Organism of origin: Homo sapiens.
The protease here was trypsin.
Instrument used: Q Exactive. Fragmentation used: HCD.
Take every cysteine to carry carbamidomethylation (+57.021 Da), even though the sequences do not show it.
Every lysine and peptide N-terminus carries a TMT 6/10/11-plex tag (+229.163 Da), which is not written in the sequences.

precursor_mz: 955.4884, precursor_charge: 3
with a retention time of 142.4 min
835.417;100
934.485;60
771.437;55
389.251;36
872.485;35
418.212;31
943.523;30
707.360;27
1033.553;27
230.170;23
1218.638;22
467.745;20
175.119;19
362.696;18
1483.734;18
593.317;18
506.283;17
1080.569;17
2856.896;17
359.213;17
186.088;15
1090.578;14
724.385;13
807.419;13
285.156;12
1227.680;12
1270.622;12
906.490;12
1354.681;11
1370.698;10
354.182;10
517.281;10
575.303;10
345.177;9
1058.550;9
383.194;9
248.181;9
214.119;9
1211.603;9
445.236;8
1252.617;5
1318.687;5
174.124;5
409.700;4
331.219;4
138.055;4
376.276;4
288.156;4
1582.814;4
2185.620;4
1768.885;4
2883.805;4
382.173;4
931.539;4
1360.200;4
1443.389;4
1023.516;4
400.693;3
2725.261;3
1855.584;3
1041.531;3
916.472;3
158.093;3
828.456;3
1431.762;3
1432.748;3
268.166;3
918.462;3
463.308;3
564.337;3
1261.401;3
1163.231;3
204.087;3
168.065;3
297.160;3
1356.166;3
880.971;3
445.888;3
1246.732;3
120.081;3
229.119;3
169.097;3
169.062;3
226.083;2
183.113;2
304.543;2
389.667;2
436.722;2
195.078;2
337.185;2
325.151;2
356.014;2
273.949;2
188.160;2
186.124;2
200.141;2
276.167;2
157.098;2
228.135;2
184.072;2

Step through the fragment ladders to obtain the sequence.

The uncharged mass of the precursor at m/z 955.4884 (3+) is 2863.443 Da.

y fragments, read from the C-terminus, starting with one water and one proton (19.018):
y1 175.119: +156.101 = R
y2 276.167: +101.048 = T
y3 389.251: +113.084 = L/I
y(n) 771.437: +382.186 = a gap, left open
y(n) 872.485: +101.048 = T
y(n) 943.523: +71.038 = A
y(n) 1058.550: +115.027 = D
Delta mass, final y ion to intact peptide (MH+): 1805.90 = a gap, left open

For the b series, read from the N-terminus and start from a proton (1.007):
b1 359.213: +358.206 = E with the terminal +229.16
b2 506.283: +147.070 = F
b3 593.317: +87.034 = S
b4 707.360: +114.043 = N
b5 835.417: +128.057 = Q
b6 934.485: +99.068 = V
b7 1033.553: +99.068 = V
b8 1090.578: +57.025 = G
b9 1218.638: +128.060 = Q

b 1218.638 plus y 1058.550 differs from the neutral mass plus two protons by 588.27 = a gap, left open

Reading, N- to C-terminus: EFSNQVVGQ[588.27 Da]DAT[382.186 Da]LTR (unresolved stretches are given as masses). I and L are not distinguished.

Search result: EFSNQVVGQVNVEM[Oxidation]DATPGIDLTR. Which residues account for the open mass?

588.27 = VNVEM[Oxidation] (calculated 588.258)
382.186 = PGID (calculated 382.185)
The whole peptide comes to 2863.422 Da, against 2863.443 measured.

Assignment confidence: high, 90%
What each peak is: 120.08 F immonium, 157.10 internal VG, 158.09 y1-NH3, 175.12 y1, 186.09 internal GQ, 186.12 y3-H2O^2+, 200.14 internal QV-CO, 214.12 internal VN, 228.14 internal QV, 229.12 internal VE, 230.17 whole tag, 268.17 internal PGI, 276.17 y2, 285.16 internal VGQ, 331.22 a1, 359.21 b1, 383.19 internal PGID, 389.25 y3, 506.28 b2, 575.30 b3-H2O, 593.32 b3, 707.36 b4, 771.44 y7, 807.42 a5, 835.42 b5, 872.49 y8, 906.49 a6, 916.47 b6-H2O, 934.49 b6, 943.52 y9, 1033.55 b7, 1041.53 y10-NH3, 1058.55 y10, 1090.58 b8, 1218.64 b9, 1270.62 y12-CH4SO, 1483.73 y14-CH4SO, 1582.81 y15-CH4SO